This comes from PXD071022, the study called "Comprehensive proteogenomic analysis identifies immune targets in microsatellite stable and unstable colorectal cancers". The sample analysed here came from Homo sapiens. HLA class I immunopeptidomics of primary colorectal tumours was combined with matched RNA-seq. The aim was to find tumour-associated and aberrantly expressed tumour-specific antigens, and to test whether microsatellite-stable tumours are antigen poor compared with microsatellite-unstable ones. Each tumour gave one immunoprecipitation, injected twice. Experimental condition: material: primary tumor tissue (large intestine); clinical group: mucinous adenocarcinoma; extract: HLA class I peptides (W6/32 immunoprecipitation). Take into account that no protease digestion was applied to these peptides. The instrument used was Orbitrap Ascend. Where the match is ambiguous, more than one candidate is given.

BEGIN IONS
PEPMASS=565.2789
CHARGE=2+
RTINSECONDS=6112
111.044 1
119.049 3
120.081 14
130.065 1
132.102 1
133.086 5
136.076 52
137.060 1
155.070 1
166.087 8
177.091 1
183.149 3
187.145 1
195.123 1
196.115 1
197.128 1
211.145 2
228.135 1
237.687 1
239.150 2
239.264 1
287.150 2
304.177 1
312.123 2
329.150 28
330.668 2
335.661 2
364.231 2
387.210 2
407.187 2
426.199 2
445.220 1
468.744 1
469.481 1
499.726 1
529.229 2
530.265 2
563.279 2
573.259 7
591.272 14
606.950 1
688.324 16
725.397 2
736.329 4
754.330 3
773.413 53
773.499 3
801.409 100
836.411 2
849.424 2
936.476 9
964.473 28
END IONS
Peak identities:
166.087	y1 +F
329.150	y2 +Y
304.177	b2 +FR
407.187	b3 +C
591.272	b5 +PS
688.324	b6 +P
801.409	b7 +I
964.473	b8 +Y
287.150	b2-17
573.259	b5-18
335.661	b6-18^2
563.279	a5
773.413	a7
936.476	a8
183.149	PI-28 internal
211.145	PI internal
120.081	imm. F
136.076	imm. Y
Putative peptide: FRCPSPIYF (99%)
Modifications: none
Molecular formula: C55H76N12O12S
Calculated mass: 1128.5426 Da
Precursor mass error: +0.5 ppm
Cleavages seen: 6 of 8
Protein match: Chloride anion exchanger (SLC26A3, P40879)
Residues: 538-546
Order taken from the database: F1-R2, P4-S5